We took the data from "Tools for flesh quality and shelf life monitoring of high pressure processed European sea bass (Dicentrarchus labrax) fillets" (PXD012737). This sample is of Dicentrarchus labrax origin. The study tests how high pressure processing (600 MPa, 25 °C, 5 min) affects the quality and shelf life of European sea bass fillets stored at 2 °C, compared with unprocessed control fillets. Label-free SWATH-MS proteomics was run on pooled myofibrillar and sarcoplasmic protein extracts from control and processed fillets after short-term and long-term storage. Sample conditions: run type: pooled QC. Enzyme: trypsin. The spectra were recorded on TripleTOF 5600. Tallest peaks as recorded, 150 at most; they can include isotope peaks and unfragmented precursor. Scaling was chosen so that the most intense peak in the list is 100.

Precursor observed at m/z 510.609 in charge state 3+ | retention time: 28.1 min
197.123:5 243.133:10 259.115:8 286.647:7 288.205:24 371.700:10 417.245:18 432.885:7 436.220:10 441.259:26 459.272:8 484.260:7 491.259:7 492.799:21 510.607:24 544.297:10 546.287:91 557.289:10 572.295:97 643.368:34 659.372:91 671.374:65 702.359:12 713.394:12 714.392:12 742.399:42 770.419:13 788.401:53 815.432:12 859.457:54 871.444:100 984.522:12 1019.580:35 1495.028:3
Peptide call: RNGLMVAEIEELR
ID confidence: high, 99%
Elemental formula: C64H112N20O21S
Calculated mass: 1528.8032 Da
Explained intensity: 85%
Backbone bonds with an ion: 8 of 12
Measured neutral mass: 1528.805 Da
Peak assignments: 288.205: y2 +LR, 417.245: y3 +E, 546.287: y4 +E, 659.372: y5 +I, 788.401: y6 +E, 859.457: y7 +A, 441.259: b4, 572.295: b5 +M, 286.647: b5++, 671.374: b6 +V, 742.399: b7 +A, 371.700: b7++, 871.444: b8 +E, 436.220: b8++, 984.522: b9 +I, 557.289: b10++ +E, 770.419: y6-H2O, 484.260: b9-NH3++, 544.297: a5, 643.368: a6, 510.607: parent+++, 243.133: internal-EI